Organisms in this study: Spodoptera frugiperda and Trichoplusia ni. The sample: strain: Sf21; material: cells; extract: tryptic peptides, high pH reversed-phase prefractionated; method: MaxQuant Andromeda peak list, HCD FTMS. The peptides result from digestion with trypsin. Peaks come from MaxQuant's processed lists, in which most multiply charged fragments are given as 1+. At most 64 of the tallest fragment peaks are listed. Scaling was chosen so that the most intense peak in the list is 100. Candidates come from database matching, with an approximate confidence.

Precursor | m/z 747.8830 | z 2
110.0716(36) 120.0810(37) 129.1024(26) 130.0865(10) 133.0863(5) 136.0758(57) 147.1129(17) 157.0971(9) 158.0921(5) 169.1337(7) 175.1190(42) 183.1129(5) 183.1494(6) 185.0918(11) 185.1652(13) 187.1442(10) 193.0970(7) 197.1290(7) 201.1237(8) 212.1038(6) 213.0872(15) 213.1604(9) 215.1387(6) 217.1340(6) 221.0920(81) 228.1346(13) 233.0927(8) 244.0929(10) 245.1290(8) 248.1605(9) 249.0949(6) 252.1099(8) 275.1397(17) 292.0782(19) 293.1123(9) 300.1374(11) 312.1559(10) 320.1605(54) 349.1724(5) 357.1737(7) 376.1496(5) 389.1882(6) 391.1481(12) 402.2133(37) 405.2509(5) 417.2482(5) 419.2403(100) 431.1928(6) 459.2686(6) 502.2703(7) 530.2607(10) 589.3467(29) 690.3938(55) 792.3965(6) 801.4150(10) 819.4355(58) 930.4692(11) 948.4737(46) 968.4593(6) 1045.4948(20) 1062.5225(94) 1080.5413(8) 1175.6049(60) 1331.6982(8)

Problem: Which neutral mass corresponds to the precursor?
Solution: Take the m/z, subtract 1.00728, multiply what remains by 2, and you get 1493.751 Da.

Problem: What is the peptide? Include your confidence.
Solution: YGVLNEETGIPFR
Reliability: firm, 99%

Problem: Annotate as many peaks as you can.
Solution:
- 419.24: y3
- 1062.52: y9
- 221.09: b2
- 1175.60: y10
- 819.44: y7
- 136.08: imm Y
- 690.39: y6
- 320.16: b3
- 948.47: y8
- 175.12: y1
- 120.08: imm F
- 402.21: y3-NH3
- 589.35: y5
- 129.10: internal-GV-CO
- 1045.49: y9-NH3
- 228.13: internal-LN
- 185.17: internal-VL-CO
- 930.47: y8-H2O
- 244.09: internal-NE
- 530.26: b5-NH3
- 213.16: internal-VL
- 157.10: internal-GV
- 245.13: internal-PF
- 1331.70: y12
- 193.10: a2
- 217.13: internal-PF-CO
- 158.09: y1-NH3

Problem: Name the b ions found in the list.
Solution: b2 and b3.

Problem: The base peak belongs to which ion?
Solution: The m/z 419.2403 peak is y3, meaning the last 3 residues (PFR), charge 1+.

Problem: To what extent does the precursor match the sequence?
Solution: The m/z calculates to 747.8830, so the error is 0.0 ppm.